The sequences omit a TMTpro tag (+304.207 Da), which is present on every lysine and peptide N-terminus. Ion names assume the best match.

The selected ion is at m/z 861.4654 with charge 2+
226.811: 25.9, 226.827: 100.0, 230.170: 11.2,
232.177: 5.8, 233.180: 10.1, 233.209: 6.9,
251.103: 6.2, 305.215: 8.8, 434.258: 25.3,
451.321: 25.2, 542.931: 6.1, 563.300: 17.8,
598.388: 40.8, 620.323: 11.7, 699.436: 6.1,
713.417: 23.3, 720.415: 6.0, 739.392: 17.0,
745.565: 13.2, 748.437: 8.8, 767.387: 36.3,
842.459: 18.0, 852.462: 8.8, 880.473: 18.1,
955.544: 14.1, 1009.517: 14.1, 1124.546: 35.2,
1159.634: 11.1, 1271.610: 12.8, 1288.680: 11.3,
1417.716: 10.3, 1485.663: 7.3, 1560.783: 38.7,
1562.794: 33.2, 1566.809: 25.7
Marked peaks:
451.321  y1 +K
598.388  y2 +F
713.417  y3 +D
842.459  y4 +E
955.544  y5 +I
1159.634  y7 +GF
1288.680  y8 +E
434.258  b1 +E
563.300  b2 +E
620.323  b3 +G
767.387  b4 +F
880.473  b5 +I
1009.517  b6 +E
1124.546  b7 +D
1271.610  b8 +F
739.392  a4
852.462  p-18^2+
305.215  whole tag
Possible sequences:
1. EEGFIEDFK (confidence 99%)
Elemental formula: C67[13C]14H122N12[15N]4O24
Monoisotopic mass: 1720.9169 Da
Error: -0.4 ppm
Order not shown by the fragments: none

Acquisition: Protease: trypsin. The instrument in this experiment was Orbitrap Fusion Lumos.